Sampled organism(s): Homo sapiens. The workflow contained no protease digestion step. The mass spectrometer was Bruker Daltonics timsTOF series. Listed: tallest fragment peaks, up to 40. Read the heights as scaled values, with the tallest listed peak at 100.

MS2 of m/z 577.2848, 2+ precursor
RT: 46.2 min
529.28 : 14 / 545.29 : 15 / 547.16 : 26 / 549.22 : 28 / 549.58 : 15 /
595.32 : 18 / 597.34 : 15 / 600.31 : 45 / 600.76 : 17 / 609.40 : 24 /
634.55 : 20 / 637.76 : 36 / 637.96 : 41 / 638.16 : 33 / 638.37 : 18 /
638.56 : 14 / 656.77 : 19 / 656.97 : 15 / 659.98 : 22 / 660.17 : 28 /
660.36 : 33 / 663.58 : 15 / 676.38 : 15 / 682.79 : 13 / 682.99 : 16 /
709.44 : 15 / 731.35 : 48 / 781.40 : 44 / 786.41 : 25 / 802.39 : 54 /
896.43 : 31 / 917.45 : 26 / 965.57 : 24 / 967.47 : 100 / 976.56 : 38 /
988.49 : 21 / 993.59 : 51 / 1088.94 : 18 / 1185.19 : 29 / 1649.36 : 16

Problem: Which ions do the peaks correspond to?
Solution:
967.47  y8
781.40  y6
896.43  y7
917.45  b8
786.41  b7
988.49  b9
595.32  y5
545.29  int WKVM

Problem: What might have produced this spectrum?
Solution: SVADWKVMAF, probability 99%

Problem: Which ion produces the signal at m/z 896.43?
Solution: That's y7 at m/z 896.43, in other words the last 7 residues (DWKVMAF), charge 1+.

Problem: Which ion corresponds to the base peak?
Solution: The ion y8 accounts for m/z 967.47: the last 8 residues (ADWKVMAF), charge 1+.

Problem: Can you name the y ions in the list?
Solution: y5, y6, y7 and y8.